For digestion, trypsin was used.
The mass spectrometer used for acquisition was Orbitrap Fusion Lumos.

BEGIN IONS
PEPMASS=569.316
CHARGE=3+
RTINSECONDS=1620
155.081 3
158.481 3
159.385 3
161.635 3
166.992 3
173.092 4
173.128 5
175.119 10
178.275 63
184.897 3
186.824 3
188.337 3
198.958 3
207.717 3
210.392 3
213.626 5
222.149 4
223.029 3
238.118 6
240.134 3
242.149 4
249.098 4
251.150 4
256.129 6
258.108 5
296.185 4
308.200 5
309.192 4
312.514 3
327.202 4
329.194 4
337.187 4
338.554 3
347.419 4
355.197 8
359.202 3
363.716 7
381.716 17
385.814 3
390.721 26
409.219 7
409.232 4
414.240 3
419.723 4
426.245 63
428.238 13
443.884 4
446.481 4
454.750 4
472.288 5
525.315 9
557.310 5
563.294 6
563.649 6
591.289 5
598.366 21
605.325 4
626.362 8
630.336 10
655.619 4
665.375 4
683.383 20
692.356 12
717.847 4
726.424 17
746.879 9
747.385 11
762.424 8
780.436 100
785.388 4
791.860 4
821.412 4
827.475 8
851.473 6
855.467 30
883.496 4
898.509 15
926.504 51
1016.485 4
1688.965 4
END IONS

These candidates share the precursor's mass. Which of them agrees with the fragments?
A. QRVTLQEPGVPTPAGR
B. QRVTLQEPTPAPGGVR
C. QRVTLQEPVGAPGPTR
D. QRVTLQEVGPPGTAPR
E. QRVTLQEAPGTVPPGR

Answer: E
Matched b and y ions per candidate: 8 for A, 8 for B, 8 for C, 8 for D and 16 for E.

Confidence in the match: high
Ion assignments: {"780.436": "y8", "426.245": "y4", "926.504": "b8", "855.467": "b7", "390.721": "y8^2", "598.366": "b5", "683.383": "y7", "726.424": "b6", "381.716": "y8-18^2", "898.509": "a8", "428.238": "b7^2", "175.119": "y1", "525.315": "y5", "762.424": "y8-18", "827.475": "a7", "355.197": "int. PGTV", "626.362": "y6", "363.716": "b6^2", "409.219": "y4-17", "238.118": "int. PGT-18", "256.129": "int. PGT", "851.473": "y9", "213.626": "y4^2", "258.108": "int. QE", "665.375": "y7-18", "419.723": "b7-17^2", "454.750": "b8-18^2", "329.194": "y3", "242.149": "int. LQ", "155.081": "int. PG"}